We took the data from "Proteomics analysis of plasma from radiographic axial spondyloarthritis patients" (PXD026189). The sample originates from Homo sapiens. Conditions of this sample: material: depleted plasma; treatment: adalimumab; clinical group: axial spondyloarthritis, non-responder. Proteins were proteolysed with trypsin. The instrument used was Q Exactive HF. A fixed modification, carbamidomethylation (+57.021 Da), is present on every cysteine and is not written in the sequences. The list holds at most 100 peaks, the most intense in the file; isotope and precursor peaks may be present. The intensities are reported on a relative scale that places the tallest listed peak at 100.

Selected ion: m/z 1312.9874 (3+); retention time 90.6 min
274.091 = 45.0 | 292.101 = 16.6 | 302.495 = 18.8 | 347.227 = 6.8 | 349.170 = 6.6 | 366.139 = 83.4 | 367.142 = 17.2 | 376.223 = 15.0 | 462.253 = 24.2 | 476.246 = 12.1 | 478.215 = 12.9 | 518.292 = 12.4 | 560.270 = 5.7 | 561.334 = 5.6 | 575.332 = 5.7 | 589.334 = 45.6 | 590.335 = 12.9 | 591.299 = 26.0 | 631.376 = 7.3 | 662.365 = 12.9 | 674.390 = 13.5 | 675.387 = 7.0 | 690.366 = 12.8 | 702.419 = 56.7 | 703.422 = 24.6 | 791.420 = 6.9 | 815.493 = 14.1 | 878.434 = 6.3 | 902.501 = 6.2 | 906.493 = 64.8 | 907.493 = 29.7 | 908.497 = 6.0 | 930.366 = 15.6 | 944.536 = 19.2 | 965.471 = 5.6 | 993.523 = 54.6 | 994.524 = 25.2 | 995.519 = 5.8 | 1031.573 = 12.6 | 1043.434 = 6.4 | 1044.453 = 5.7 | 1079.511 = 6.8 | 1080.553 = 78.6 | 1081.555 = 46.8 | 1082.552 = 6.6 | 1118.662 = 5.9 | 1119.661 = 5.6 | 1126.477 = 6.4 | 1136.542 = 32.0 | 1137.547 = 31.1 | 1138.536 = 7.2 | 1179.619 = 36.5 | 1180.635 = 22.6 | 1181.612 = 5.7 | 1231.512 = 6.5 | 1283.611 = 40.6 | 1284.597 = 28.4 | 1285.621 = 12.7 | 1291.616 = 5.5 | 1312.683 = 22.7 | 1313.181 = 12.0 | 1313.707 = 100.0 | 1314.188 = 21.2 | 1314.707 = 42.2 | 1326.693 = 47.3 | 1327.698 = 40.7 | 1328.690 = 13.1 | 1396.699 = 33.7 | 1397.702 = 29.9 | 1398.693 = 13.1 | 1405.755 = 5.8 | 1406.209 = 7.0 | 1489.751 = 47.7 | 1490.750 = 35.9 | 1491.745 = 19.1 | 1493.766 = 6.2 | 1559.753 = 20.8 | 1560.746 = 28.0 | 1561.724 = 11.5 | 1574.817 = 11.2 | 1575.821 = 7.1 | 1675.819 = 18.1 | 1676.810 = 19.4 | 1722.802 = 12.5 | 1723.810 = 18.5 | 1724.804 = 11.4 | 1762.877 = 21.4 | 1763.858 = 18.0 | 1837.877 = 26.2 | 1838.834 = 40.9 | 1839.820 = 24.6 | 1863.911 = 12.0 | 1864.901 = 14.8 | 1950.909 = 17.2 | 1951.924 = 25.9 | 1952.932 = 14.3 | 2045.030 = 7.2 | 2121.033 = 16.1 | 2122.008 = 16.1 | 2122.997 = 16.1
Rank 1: LYVAAAIIESPGGEMEEAELTSWYFVSSPFSLDLSK
Posterior probability: 0.90
Chemical formula: C181H270N38O58S
Precursor error: +8.6 ppm
Cleavages seen: 21 of 35
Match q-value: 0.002
Measured neutral mass: 3935.940 Da
Order taken from the database: L1-V3, P11-E14, M15-L20, P29-F30, L34-K36
Annotated peaks: 347.227 -> y3, 462.253 -> y4, 575.332 -> y5, 662.365 -> y6, 906.493 -> y8, 993.523 -> y9, 1080.553 -> y10, 1179.619 -> y11, 1326.693 -> y12, 1489.751 -> y13, 1675.819 -> y14, 1762.877 -> y15, 1863.911 -> y16, 1283.611 -> y22++, 1561.724 -> y28++, 376.223 -> b3, 518.292 -> b5, 589.334 -> b6, 702.419 -> b7, 815.493 -> b8, 944.536 -> b9, 1031.573 -> b10, 791.420 -> y7-H2O, 561.334 -> a6, 560.270 -> int. PFSLD, 590.335 -> b6 isotope, 703.422 -> b7 isotope, 907.493 -> y8 isotope, 908.497 -> y8 2nd isotope, 994.524 -> y9 isotope, 1081.555 -> y10 isotope, 1082.552 -> y10 2nd isotope, 1327.698 -> y12 isotope, 1490.750 -> y13 isotope, 1491.745 -> y13 2nd isotope, 1676.810 -> y14 isotope, 1864.901 -> y16 isotope